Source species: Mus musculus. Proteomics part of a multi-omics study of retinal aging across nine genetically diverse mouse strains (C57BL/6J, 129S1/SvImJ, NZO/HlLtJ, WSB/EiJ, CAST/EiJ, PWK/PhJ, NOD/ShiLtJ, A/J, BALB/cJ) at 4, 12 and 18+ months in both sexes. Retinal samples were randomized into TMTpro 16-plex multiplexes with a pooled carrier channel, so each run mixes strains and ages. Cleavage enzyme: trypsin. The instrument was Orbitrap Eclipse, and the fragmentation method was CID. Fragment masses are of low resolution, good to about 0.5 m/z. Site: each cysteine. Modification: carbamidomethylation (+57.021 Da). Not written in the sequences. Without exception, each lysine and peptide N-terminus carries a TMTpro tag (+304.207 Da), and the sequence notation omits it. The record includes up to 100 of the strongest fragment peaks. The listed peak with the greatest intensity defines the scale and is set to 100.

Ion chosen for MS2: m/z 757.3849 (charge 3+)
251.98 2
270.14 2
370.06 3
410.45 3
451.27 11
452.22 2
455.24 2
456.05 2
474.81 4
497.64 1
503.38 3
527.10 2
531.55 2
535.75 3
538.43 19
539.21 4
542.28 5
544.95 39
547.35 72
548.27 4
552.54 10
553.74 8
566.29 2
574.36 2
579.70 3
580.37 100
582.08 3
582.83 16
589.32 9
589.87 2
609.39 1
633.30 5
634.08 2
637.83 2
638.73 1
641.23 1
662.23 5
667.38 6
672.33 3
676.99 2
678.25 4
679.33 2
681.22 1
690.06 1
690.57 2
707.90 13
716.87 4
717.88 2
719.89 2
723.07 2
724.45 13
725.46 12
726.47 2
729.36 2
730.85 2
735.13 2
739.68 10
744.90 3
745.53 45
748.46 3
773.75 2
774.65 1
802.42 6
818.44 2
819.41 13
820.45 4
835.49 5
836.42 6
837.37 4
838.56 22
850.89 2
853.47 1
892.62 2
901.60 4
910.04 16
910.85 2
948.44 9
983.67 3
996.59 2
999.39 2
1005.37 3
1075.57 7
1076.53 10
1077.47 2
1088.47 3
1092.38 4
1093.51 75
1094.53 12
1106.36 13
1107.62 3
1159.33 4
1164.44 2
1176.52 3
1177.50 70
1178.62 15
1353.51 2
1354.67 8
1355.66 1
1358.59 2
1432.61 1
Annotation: y1 451.27 | y1 isotope 452.22 | y6++ 455.24 | y8-H2O++ 538.43 | b8-H2O++ 544.95 | y8++ 547.35 | y2 552.54 | b9-H2O++ 580.37 | y9++ 582.83 | b9++ 589.32 | y3 667.38 | b12-H2O++ 707.90 | b12++ 716.87 | y4 724.45 | b5 or y14++ 819.41 | y5 838.56 | b15-H2O++ 850.89 | b6 948.44 | b7 1005.37 | y8-H2O 1075.57 | y8-NH3 1076.53 | y8-NH3 isotope 1077.47 | b8-H2O 1088.47 | y8 1093.51 | y8 isotope 1094.53 | b9 1177.50 | b9 isotope 1178.62
Suggested sequence: QEAGEEGTAPSANGDTK
Posterior probability: 99%
PTMs: only the fixed ones
Error: +0.4 ppm
Backbone bonds with an ion: 10 of 16
Source protein: High mobility group nucleosome-binding domain-containing protein 3 (Hmgn3, Q9DCB1)
Location: 68-84
Protein's organism: Mus musculus
Order taken from the database: Q1-E6, P10-S11